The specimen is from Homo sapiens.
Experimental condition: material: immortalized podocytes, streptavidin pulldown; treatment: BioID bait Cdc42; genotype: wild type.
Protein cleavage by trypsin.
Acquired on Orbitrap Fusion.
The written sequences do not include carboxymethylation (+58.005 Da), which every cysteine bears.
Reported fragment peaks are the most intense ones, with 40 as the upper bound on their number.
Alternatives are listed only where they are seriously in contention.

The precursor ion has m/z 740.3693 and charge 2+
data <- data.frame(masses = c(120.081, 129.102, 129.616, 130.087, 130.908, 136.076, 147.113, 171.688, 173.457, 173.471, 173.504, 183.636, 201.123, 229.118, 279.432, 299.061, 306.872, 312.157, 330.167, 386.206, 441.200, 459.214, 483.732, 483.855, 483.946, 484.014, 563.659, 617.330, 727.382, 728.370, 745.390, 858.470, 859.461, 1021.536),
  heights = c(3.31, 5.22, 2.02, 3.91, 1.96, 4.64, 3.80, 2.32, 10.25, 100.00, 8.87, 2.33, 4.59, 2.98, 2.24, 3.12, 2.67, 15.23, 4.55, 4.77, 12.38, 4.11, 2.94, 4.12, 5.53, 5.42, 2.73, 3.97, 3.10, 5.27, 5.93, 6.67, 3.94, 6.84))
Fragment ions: y1-H2O = 129.10, y1-NH3 = 130.09, Y immonium = 136.08, y1 = 147.11, a2 = 201.12, b2 = 229.12, b3-H2O = 312.16, b3 = 330.17, y3-H2O = 386.21, b4-H2O = 441.20, b4 = 459.21, y5 = 617.33, y6-H2O = 727.38, y6-NH3 = 728.37, y6 = 745.39, y7 = 858.47, y8 = 1021.54
Assignment: [+27.9949]-SLTEYLQNVEQK
Certainty: 85%
Calculated monoisotopic mass: 1478.7253 Da; Precursor mass error: -0.8 ppm; Explained intensity: 37%; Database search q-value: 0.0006; Protein: Kinesin-1 heavy chain (KIF5B, P33176); Residues: 645-656; Precursor neutral mass: 1478.724 Da; Order not shown by the fragments: S1-L2, N8-Q11